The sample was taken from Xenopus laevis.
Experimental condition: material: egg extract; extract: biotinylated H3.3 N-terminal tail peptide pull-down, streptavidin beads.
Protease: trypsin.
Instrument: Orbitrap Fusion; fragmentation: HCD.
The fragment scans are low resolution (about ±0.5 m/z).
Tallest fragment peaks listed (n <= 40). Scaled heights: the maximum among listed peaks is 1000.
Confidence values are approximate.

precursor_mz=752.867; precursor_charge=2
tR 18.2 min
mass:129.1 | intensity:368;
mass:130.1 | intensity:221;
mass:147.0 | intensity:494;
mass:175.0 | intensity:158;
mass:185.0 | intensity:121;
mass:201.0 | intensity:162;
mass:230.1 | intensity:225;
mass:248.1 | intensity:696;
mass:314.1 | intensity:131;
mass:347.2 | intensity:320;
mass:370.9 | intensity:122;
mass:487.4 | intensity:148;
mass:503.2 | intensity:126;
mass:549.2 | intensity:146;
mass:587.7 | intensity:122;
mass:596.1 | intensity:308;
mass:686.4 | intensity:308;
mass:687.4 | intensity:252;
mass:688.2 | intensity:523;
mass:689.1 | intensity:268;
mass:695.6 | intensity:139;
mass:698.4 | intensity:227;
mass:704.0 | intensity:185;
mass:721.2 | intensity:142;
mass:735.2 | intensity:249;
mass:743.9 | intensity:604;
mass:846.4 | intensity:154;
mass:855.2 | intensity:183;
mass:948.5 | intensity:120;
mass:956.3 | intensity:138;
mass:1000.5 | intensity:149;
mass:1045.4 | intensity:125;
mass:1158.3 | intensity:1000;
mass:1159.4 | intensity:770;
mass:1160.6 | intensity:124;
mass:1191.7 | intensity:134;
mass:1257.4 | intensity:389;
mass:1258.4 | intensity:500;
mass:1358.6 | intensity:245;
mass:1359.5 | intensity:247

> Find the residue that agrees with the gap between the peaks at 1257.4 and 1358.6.
The residue mass of threonine (T) is 101.0, which matches the gap of 101.2.

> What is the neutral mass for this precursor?
Neutral mass: 1503.719 Da; formula: (m/z − 1.00728) × 2.

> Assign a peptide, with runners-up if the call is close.
[Acetyl]-AAEGEQRATSDVTK
Certainty: 99%

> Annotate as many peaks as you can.
147.0 (y(1)) | 248.1 (y(2)) | 347.2 (y(3)) | 549.2 (y(5)) | 721.2 (y(7)) | 503.2 (y(9)^2) | 1191.7 (y(11)) | 596.1 (y(11)^2) | 185.0 (b(2)) | 314.1 (b(3)) | 370.9 (b(4)) | 855.2 (b(8)) | 956.3 (b(9)) | 1158.3 (b(11)) | 1257.4 (b(12)) | 1358.6 (b(13)) | 129.1 (y(1)-H2O) | 230.1 (y(2)-H2O) | 743.9 (precursor-H2O^2) | 1159.4 (b(11)+i) | 1359.5 (b(13)+i)